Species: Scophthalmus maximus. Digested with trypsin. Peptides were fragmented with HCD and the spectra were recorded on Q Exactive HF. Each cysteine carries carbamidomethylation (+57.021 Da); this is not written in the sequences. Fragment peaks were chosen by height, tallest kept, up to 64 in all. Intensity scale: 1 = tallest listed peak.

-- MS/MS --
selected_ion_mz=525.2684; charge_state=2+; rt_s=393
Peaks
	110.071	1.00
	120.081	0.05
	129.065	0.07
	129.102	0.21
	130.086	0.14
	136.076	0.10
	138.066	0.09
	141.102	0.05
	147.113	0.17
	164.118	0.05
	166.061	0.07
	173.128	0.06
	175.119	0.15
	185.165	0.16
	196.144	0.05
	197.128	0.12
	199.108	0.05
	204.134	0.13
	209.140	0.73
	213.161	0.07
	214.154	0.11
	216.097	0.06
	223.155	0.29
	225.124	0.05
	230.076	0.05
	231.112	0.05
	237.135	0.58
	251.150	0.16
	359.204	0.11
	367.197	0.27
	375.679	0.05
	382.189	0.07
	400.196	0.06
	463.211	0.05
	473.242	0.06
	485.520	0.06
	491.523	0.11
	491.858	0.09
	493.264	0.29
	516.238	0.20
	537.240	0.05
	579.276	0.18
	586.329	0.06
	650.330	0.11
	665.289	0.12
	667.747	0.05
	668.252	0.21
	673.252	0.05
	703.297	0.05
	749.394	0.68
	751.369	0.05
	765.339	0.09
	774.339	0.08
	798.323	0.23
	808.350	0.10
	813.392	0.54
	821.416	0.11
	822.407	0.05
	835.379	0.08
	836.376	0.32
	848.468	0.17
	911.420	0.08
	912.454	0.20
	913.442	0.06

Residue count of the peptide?
Length: 9 residues.

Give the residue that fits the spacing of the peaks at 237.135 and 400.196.
The gap is 163.061, which matches tyrosine (Y), residue mass 163.063.

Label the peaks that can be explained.
y_1 175.119
y_5 537.240
y_6 650.330
y_7 813.392
y_8 912.454
b_2 237.135
b_3 400.196
y_6-64 586.329
y_7-64 749.394
b_3-18 382.189
a_2 209.140
precursor-64^2+ 493.264
int. ASG 216.097
H immonium 110.071
Y immonium 136.076

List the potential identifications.
HVYLM[Oxidation]ASGR - very likely